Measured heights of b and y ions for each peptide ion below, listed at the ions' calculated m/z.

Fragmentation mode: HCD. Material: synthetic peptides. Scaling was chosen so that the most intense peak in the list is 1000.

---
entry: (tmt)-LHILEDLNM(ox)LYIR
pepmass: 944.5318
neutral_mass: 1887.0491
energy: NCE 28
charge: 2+
mass: [175.119,343.254,480.313,593.397,662.860,706.481,773.408,835.524,938.513,950.551,1053.540,1063.635,1182.582,1295.666,1408.750,1545.809]
I: [320,1000,790,630,240,300,270,310,600,800,220,140,120,320,170,180]
ann: ["y1","b1","b2","b3","b9^2+","b4","y12^2+","b5","y7","b6","y8","b7","y9","y10","y11","y12"]

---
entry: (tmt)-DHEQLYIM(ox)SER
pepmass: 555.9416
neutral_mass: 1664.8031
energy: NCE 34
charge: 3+
mass: [175.119,241.632,304.162,306.153,326.160,345.197,370.182,391.194,407.692,426.724,464.234,482.256,508.256,538.229,611.299,651.313,739.357,814.376,852.441,927.460,1015.505,1055.519]
I: [70,70,20,150,30,60,1000,70,30,340,10,210,70,150,200,160,100,150,50,60,10,10]
ann: ["y1","b2^2+","y2","b3^2+","y5^2+","b1","b4^2+","y3","y6^2+","b5^2+","y7^2+","b2","b6^2+","y4","b3","y5","b4","y6","b5","y7","b6","y8"]

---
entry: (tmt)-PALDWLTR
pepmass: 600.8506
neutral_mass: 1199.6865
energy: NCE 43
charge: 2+
mass: [175.119,276.167,327.223,389.251,398.260,511.344,575.330,626.371,690.357,803.441,812.450,874.478,925.534]
I: [550,100,20,70,220,140,920,1000,50,40,200,40,40]
ann: ["y1","y2","b1","y3","b2","b3","y4","b4","y5","y6","b5","y7","b6"]

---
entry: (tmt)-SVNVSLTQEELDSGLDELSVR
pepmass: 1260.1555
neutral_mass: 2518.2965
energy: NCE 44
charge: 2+
mass: [175.119,274.187,317.202,361.219,416.271,474.303,530.314,603.346,629.382,716.414,829.498,831.457,888.479,930.546,975.511,1058.604,1203.622,1461.707]
I: [530,90,790,80,370,230,1000,680,350,380,180,40,60,90,470,40,50,40]
ann: ["y1","y2","b1","y3","b2","y4","b3","y5","b4","b5","b6","y7","y8","b7","y9","b8","y11","y13"]